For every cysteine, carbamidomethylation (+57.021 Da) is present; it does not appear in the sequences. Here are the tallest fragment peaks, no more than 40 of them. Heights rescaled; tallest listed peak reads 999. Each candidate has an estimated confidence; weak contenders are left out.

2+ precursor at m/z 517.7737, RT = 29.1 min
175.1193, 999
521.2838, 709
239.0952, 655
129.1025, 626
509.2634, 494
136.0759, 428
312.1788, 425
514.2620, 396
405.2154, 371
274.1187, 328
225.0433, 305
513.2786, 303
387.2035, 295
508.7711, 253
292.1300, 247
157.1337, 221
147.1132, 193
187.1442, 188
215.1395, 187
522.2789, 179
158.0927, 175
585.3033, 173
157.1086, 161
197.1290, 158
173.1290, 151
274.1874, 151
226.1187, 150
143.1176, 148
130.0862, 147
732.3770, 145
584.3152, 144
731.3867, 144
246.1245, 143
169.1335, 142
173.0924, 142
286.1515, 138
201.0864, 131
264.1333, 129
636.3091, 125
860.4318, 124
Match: RQ(deam)LDAFQR (0.90)
Mods: deamidation on Q2; Elemental formula: C44H71N15O14; Calculated mass: 1033.5305 Da; Error: +2.3 ppm; Explained intensity: 38%; Source protein: Filensin (BFSP1, Q12934); Protein positions: 70-77; Protein's organism: Homo sapiens; Observed mass: 1033.533 Da
Ion assignments: 175.1193 is y1; 521.2838 is y4; 509.2634 is prec-17^2+; 514.2620 is b4; 508.7711 is prec-18^2+; 158.0927 is y1-17; 585.3033 is b5; 157.1086 is y1-18; 732.3770 is b6; 731.3867 is y6-18; 286.1515 is b2; 636.3091 is y5; 860.4318 is b7

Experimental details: organism=Homo sapiens. Experimental condition: material: lens fiber cells; extract: urea-insoluble fraction; lens region: inner nucleus. The sample was digested using trypsin. Precursors were fragmented using HCD; instrument: Q Exactive.